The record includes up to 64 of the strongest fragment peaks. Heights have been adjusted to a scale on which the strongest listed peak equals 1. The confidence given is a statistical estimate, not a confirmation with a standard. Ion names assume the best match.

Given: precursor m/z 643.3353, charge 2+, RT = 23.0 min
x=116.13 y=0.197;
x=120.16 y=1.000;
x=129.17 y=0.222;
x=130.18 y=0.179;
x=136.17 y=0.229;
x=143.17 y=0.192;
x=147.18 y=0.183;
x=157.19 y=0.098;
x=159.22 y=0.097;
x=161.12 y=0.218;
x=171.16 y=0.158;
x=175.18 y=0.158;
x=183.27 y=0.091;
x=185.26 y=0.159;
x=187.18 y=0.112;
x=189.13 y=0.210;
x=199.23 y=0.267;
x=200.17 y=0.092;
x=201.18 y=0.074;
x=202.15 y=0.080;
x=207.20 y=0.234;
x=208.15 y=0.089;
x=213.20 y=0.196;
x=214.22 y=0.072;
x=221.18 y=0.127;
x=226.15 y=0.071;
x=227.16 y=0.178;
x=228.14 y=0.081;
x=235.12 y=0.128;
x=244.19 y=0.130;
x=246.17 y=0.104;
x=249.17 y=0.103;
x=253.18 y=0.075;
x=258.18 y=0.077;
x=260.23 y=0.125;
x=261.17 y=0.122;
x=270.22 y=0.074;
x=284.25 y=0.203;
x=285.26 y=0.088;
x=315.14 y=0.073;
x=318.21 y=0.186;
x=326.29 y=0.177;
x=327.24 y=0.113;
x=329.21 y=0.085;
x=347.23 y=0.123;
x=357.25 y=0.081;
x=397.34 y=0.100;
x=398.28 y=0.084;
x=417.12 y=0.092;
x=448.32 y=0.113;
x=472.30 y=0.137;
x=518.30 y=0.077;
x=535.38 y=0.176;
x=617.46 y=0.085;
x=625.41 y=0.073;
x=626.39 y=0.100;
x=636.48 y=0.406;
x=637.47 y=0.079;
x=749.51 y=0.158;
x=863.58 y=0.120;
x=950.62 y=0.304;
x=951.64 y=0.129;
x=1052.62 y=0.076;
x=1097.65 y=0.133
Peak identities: {"147.18": "y1 +K", "260.23": "y2 +I", "347.23": "y3 +S", "448.32": "y4 +T", "535.38": "y5 +S", "636.48": "y6 +T", "749.51": "y7 +I", "863.58": "y8 +N", "950.62": "y9 +S", "1097.65": "y10 +F", "189.13": "b2 +ST", "129.17": "y1-H2O", "518.30": "y5-NH3", "171.16": "b2-H2O", "318.21": "b3-H2O", "161.12": "a2", "120.16": "imm F", "637.47": "y6 M+1", "951.64": "y9 M+1"}
Putative peptide: STFSNITSTSIK (99%)
Formula: C55H92N14O21
Monoisotopic mass: 1284.6561 Da
Error: -0.1 ppm
Share of listed intensity explained: 43%
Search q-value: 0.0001
Protein: Bifunctional glutamate/proline--tRNA ligase (LOC725395, A0A7M7SS21)
Organism: Apis mellifera
Measured neutral mass: 1284.656 Da

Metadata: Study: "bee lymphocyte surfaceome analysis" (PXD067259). Organism of origin: Apis mellifera. The study maps the cell surface proteome (surfaceome) of honey bee hemocytes to catalogue proteins that mediate immune cell interactions. Hemocytes were shaved with trypsin to release surface peptides, which were analysed by shotgun proteomics alongside transcriptomics. Conditions of this sample: material: hemocytes; extract: cell-surface tryptic shaving peptides. The enzyme used for digestion was trypsin. Mass spectrometer: Orbitrap Exploris 240. Fragmentation method: HCD. Fragment m/z values are accurate only to about 0.5.